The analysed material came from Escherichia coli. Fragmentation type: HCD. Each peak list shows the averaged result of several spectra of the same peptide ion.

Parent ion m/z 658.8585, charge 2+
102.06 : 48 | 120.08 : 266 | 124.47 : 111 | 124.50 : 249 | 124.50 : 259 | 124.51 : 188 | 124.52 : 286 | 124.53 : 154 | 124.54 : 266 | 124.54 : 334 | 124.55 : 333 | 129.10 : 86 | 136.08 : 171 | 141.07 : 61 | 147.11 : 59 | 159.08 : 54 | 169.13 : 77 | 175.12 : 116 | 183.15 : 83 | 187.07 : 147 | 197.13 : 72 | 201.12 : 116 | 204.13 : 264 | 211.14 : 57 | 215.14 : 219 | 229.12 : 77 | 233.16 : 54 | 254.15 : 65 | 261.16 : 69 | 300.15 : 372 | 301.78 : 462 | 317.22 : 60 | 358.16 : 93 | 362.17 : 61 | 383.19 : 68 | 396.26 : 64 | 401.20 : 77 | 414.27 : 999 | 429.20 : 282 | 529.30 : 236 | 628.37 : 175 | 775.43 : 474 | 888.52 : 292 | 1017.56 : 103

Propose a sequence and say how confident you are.
ADLEIFVDPLGK [99%]

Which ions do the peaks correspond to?
102.06 -> E immonium, 120.08 -> F immonium, 129.10 -> y1-H2O, 147.11 -> y1, 159.08 -> a2, 183.15 -> internal-PL-CO, 187.07 -> b2, 201.12 -> internal-DL-CO, 204.13 -> y2, 211.14 -> internal-PL, 229.12 -> internal-DL, 233.16 -> internal-IF-CO, 261.16 -> internal-IF, 300.15 -> b3, 317.22 -> y3, 358.16 -> internal-DLE, 362.17 -> internal-FVD, 383.19 -> internal-DPLG, 396.26 -> y4-H2O, 401.20 -> a4, 414.27 -> y4, 429.20 -> b4, 529.30 -> y5, 628.37 -> y6, 775.43 -> y7, 888.52 -> y8, 1017.56 -> y9

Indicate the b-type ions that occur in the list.
b2, b3 and b4.

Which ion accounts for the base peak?
Ion y4 is the peak at m/z 414.27: the last 4 residues (PLGK), charge 1+.

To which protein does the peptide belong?
AsmA family protein YhjG (yhjG, P37645), residues 182 to 193.